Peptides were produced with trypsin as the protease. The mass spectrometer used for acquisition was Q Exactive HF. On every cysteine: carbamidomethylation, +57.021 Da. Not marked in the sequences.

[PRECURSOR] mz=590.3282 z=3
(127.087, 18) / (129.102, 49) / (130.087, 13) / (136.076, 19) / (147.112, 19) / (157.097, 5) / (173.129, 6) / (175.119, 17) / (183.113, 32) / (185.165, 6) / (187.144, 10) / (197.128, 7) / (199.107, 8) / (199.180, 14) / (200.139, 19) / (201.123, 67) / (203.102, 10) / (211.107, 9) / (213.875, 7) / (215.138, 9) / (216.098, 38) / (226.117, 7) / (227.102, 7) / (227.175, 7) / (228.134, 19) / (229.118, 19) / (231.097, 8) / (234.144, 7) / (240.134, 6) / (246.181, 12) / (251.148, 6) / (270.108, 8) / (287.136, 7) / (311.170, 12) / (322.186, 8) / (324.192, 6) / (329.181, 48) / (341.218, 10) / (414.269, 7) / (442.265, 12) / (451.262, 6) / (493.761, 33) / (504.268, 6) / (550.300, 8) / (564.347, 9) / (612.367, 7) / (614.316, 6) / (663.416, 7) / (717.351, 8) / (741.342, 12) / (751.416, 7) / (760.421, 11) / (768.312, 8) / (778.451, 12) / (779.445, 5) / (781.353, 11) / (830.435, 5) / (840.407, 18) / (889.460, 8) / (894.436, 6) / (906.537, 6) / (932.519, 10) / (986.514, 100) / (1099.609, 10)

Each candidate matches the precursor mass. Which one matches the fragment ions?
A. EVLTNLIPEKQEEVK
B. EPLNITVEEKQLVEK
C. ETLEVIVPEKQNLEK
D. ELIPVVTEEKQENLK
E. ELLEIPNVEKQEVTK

Answer: A (EVLTNLIPEKQEEVK).

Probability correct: 99%
Assignments: 129.102 y1-H2O | 130.087 y1-NH3 | 147.112 y1 | 201.123 a2 | 211.107 b2-H2O | 229.118 b2 | 246.181 y2 | 311.170 internal-LTN-H2O | 324.192 b3-H2O | 329.181 internal-LTN | 341.218 internal-NLI | 442.265 internal-LTNL | 493.761 y8 2+ | 504.268 y4 | 550.300 y9 2+ | 614.316 y5-H2O | 741.342 internal-PEKQEE | 760.421 y6 | 889.460 y7 | 986.514 y8 | 1099.609 y9